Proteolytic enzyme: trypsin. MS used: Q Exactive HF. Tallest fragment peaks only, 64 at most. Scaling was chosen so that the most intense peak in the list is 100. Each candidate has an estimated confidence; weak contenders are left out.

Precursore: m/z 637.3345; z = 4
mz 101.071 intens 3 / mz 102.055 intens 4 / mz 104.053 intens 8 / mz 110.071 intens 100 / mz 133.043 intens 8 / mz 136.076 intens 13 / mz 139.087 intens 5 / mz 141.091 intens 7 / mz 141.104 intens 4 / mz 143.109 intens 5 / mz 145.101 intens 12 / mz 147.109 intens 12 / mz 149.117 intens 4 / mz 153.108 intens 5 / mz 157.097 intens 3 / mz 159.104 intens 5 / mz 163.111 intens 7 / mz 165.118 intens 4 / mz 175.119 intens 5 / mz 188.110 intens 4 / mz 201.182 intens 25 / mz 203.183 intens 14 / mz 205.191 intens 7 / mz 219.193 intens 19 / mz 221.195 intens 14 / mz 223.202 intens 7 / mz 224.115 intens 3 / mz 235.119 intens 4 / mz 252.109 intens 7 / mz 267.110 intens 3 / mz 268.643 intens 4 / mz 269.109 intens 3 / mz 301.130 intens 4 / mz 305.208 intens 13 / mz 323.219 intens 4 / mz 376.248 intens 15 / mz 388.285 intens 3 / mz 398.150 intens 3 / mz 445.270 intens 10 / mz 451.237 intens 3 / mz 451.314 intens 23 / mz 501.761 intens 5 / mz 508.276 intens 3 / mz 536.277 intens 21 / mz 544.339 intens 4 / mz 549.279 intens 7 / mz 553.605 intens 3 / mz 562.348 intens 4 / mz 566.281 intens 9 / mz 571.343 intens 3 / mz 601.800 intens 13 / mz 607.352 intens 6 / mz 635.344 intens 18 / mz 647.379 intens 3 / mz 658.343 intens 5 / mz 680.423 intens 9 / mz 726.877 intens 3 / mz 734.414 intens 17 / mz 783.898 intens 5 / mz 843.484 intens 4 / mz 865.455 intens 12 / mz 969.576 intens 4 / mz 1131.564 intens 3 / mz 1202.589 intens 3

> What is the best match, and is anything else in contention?
1. (+304.21)-AC(+57.02)VVMHEALHNHYTQK(+304.21) - 0.99

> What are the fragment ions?
101.071 [imm. Q] | 102.055 [imm. E] | 104.053 [imm. M] | 110.071 [imm. H] | 133.043 [imm. C(cam)] | 136.076 [imm. Y] | 224.115 [int HN-28] | 252.109 [int HN] | 267.110 [int HE] | 301.130 [int HY] | 376.248 [b1] | 398.150 [int MHE] | 451.314 [y1] | 501.761 [b6^2] | 508.276 [a2] | 536.277 [b2] | 562.348 [y2-17] | 566.281 [b7^2] | 601.800 [b8^2] | 607.352 [a3] | 635.344 [b3] | 658.343 [b9^2] | 680.423 [y3] | 726.877 [b10^2] | 734.414 [b4] | 783.898 [b11^2] | 843.484 [y4] | 865.455 [b5] | 1131.564 [b7] | 1202.589 [b8]

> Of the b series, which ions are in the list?
b1, b2, b3, b4, b5, b6, b7, b8, b9, b10 and b11.

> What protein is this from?
Ig-like domain-containing protein (A0A452F074), residues 317 to 332; it is shared, with other genes numbering 3.

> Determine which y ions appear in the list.
y1, y3 and y4.

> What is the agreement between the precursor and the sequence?
Calculated m/z 637.3359 implies an error of -2.1 ppm.